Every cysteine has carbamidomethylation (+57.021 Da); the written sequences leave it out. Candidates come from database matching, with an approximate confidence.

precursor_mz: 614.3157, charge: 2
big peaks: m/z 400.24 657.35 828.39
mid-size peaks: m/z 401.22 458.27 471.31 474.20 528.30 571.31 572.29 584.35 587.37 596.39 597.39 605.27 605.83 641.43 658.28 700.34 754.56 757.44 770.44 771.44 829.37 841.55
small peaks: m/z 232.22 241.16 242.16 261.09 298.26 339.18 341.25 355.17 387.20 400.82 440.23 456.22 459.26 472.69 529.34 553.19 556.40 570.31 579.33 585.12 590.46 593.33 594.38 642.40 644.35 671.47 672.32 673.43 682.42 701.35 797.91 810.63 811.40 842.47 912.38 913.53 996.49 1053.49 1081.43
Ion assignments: 232.22: y2, 400.24: y4, 528.30: y5, 657.35: y6, 770.44: y7, 841.55: y8, 387.20: b4, 458.27: b5, 571.31: b6, 700.34: b7, 828.39: b8, 996.49: b10, 1053.49: b11, 298.26: b3-H2O, 440.23: b5-H2O, 682.42: b7-H2O, 672.32: a7, 605.27: precursor-H2O 2+, 459.26: b5 M+1, 529.34: y5 M+1, 572.29: b6 M+1, 658.28: y6 M+1, 701.35: b7 M+1, 771.44: y7 M+1, 829.37: b8 M+1, 842.47: y8 M+1
Sequence: DSLAAIEQPAGR [firm]
Mods: none
Chemical formula: C51H86N16O19
Calculated mass: 1226.6255 Da
Precursor error: -7.1 ppm
Intensity explained: 58%
Bond coverage: 7 of 11
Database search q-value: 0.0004
Protein: SURF1-like protein (AB1Y20_005590, A0AB34J4K7)
Residues: 178-189

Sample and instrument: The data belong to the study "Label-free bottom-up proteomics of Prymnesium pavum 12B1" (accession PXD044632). The sample analysed here came from Prymnesium parvum. Conditions of this sample: strain: 12B1; material: lyophilized cell pellet; extract: tryptic peptides (urea/SDS lysate). Digestion enzyme: trypsin. Recorded with CID fragmentation (instrument: Orbitrap Fusion). Fragments were measured at unit resolution, so match them within 0.5 m/z.